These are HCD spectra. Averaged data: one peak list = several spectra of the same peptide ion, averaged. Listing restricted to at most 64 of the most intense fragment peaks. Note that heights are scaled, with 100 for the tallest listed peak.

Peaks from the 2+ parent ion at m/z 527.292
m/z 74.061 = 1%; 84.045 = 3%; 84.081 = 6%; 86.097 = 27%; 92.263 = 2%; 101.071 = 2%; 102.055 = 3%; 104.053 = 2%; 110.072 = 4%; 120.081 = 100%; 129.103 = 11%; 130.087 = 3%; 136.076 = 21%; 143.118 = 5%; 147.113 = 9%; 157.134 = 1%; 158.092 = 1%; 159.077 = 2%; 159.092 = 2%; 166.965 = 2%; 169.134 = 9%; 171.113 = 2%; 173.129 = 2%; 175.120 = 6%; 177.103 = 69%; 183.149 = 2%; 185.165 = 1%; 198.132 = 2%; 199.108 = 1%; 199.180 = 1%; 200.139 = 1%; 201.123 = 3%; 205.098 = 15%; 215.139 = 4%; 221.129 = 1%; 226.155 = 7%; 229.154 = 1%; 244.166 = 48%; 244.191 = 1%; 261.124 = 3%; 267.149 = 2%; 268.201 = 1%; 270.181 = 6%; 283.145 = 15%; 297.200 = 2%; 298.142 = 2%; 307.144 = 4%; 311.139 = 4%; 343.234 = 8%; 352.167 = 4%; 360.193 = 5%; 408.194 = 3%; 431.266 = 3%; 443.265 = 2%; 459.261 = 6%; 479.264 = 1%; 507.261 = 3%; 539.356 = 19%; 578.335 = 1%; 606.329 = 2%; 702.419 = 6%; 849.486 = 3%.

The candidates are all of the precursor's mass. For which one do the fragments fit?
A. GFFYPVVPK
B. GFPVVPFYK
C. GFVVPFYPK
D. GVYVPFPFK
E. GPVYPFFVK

A
Count of matched b and y ions: 9 for A, 3 for B, 4 for C, 1 for D and 1 for E.

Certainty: high
Peak assignments:
K-NH3 immonium 84.081
F immonium 120.081
y1-H2O 129.103
y1-NH3 130.087
Y immonium 136.076
y1 147.113
a2 177.103
b2 205.098
y2-H2O 226.155
y2 244.166
int YP 261.124
y5^2+ 270.181
int FY-CO 283.145
int FY 311.139
y3 343.234
b3 352.167
int YPV 360.193
int FYP 408.194
int YPVV 459.261
int FYPV 507.261
y5 539.356
y6 702.419
y7 849.486